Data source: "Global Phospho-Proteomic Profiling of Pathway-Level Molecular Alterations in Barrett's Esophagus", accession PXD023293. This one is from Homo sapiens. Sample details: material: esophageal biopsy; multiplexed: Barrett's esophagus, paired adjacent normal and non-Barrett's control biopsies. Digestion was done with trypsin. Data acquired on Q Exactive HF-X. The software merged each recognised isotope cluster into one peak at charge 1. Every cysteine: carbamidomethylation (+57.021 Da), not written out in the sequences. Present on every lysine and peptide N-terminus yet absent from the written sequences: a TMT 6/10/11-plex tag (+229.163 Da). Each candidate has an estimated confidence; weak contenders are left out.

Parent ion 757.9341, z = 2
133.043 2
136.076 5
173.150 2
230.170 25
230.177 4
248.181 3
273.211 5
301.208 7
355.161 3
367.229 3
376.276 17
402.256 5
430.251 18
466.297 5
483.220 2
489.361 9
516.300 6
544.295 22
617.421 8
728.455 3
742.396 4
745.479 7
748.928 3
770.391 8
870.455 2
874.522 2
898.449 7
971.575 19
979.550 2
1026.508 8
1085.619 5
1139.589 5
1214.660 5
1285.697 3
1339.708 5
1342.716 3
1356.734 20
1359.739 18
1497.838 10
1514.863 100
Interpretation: AENPEQQLK
Estimated probability: 99%
Modified residues: only the fixed ones
Molecular formula: C60[13C]8H113N15[15N]2O21
Calculated mass: 1513.8506 Da
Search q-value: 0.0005
Source protein: Involucrin (IVL, P07476)
Species: Homo sapiens
Measured neutral mass: 1513.854 Da
Fragment matches: y1 at 376.276 | y2 at 489.361 | y3 at 617.421 | y4 at 745.479 | y5 at 874.522 | y6 at 971.575 | y7 at 1085.619 | y8 at 1214.660 | b1 at 301.208 | b2 at 430.251 | b3 at 544.295 | b5 at 770.391 | b6 at 898.449 | b7 at 1026.508 | b8 at 1139.589 | y4-NH3 at 728.455 | a1 at 273.211 | a2 at 402.256 | a3 at 516.300 | a5 at 742.396 | a6 at 870.455 | prec-H2O++ at 748.928 | prec at 1514.863 | internal-PEQ at 355.161 | internal-PEQQ at 483.220 | tag ion at 230.170